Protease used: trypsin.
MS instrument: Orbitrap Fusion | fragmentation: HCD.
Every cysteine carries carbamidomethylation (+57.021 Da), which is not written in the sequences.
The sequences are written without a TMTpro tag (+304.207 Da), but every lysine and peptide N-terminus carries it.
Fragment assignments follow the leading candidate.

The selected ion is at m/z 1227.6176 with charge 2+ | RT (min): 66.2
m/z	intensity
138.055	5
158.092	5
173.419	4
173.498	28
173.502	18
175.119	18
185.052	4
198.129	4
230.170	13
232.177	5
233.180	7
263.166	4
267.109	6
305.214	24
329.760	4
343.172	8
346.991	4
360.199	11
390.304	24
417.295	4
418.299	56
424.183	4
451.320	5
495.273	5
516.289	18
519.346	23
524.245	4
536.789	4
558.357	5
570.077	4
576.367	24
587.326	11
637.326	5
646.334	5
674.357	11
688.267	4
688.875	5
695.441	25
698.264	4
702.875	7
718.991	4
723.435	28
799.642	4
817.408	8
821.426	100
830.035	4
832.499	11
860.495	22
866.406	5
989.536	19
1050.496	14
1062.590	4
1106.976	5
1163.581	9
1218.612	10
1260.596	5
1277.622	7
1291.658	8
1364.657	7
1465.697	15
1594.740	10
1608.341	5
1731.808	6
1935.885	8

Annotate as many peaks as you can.
175.119 → y1+ +R
360.199 → y3+ +AN
516.289 → y5+ +GV
587.326 → y6+ +A
674.357 → y7+ +S
821.426 → y8+ +F
1050.496 → y10+ +ND
1163.581 → y11+ +I
1277.622 → y12+ +N
1364.657 → y13+ +S
1465.697 → y14+ +T
1594.740 → y15+ +E
1731.808 → y16+ +H
866.406 → y16++
1935.885 → y18+ +GF
418.299 → b1+ +L
519.346 → b2+ +T
576.367 → b3+ +G
723.435 → b4+ +F
860.495 → b5+ +H
989.536 → b6+ +E
1291.658 → b9+ +TSN
702.875 → b10++ +I
817.408 → b12++ +ND
158.092 → y1-NH3+
343.172 → y3-NH3+
1260.596 → y12-NH3+
558.357 → b3-H2O+
390.304 → a1+
695.441 → a4+
832.499 → a5+
1218.612 → parent-H2O++
267.109 → int HE
305.214 → tag ion

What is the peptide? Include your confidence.
LTGFHETSNINDFSAGVANR (0.99)

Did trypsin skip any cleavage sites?
Zero.